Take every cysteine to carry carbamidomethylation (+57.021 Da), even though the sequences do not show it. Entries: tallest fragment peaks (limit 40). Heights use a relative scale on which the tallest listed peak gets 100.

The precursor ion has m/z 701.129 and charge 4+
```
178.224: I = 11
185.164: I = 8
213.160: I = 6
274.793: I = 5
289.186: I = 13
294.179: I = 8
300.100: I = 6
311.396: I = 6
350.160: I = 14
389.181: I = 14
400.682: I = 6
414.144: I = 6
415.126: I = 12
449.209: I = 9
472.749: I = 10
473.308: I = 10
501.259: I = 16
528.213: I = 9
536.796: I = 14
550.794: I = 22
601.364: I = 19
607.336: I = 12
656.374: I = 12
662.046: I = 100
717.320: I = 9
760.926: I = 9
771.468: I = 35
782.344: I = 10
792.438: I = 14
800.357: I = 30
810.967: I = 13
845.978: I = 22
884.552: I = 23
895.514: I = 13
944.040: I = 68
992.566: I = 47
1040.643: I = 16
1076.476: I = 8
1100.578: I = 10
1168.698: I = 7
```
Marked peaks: 289.186 = y3 +AAK, 473.308 = y5 +AL, 601.364 = y6 +Q, 771.468 = y8 +AV, 884.552 = y9 +L, 1040.643 = y11 +GV, 1168.698 = y12 +Q, 760.926 = y16^2, 845.978 = y18^2 +AV, 895.514 = y19^2 +V, 944.040 = y20^2 +P, 992.566 = y21^2 +P, 662.046 = y21^3, 717.320 = b7, 300.100 = b3-NH3, 414.144 = b4-H2O, 415.126 = b4-NH3, 528.213 = b5-NH3, 800.357 = b8-H2O, 185.164 = internal-VL-CO, 213.160 = internal-VL, 294.179 = internal-PPV
Top hit: QGMDLTATPPVAVAGHSQGVLAVQALAAK [fairly high]
Modifications: none
Elemental formula: C122H205N35O38S
Theoretical neutral mass: 2800.4905 Da
Protein's organism: Mycolicibacterium smegmatis
Residues whose order the peaks leave open: Q1-A7, A12-V13, A14-S17, G19-V20, A22-V23, A25-L26, A27-K29

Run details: The sample originates from Mycolicibacterium smegmatis. Experimental condition: material: cells; genotype: CarD-FLAG; treatment: anhydrotetracycline induction; dose: 1 ng/mL anhydrotetracycline; time: exponential phase (6 h); medium: Middlebrook 7H9 with 0.2% glycerol and 0.05% Tween 80; extract: anti-FLAG immunoprecipitation eluate. The sample was digested using trypsin. Recorded with HCD fragmentation (instrument: Orbitrap Fusion Lumos).